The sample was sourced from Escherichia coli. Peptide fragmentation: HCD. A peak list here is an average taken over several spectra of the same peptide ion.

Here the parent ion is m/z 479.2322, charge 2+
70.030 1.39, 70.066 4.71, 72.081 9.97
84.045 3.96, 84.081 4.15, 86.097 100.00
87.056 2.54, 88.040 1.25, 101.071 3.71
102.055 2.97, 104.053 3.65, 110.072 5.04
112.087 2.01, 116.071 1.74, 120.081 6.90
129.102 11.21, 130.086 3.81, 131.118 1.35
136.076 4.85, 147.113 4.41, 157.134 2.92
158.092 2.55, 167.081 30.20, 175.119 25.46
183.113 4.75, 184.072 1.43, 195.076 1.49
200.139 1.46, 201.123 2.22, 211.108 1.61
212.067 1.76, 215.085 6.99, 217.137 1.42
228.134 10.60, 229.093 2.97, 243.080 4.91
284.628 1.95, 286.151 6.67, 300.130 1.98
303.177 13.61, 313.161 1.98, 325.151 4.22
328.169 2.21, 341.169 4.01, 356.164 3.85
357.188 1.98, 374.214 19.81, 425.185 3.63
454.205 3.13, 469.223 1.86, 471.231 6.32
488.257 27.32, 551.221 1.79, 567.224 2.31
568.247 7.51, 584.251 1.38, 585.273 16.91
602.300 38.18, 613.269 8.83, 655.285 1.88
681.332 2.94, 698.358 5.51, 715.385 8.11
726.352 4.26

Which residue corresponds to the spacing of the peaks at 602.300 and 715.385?
Gap 113.085: leucine or isoleucine (L/I), residue mass 113.084.

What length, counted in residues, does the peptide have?
Length: 8 residues.

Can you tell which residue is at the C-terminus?
Arginine, R.

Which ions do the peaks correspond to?
y1	175.119
y2	303.177
y3	374.214
y4	488.257
y5	602.300
y6	715.385
b2	243.080
b3	356.164
b5	584.251
b6	655.285
y1-NH3	158.092
y2-NH3	286.151
y3-NH3	357.188
y4-NH3	471.231
y5-NH3	585.273
y6-NH3	698.358
b5-NH3	567.224
a1	84.045
a2	215.085
a3	328.169
int LN-CO	200.139
int LN	228.134
int NN	229.093
int NNA	300.130
imm. L/I	86.097
imm. N	87.056
imm. Q	101.071
imm. M	104.053
imm. R-NH3	112.087

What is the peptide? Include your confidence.
#1 Q[-17.0265]MLNNAQR	confident, 99%

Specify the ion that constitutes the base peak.
m/z 86.097 corresponds to imm. L/I, i.e. the immonium ion of leucine or isoleucine.

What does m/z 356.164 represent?
At m/z 356.164 the ion is b3, which denotes the first 3 residues (QML), charge 1+.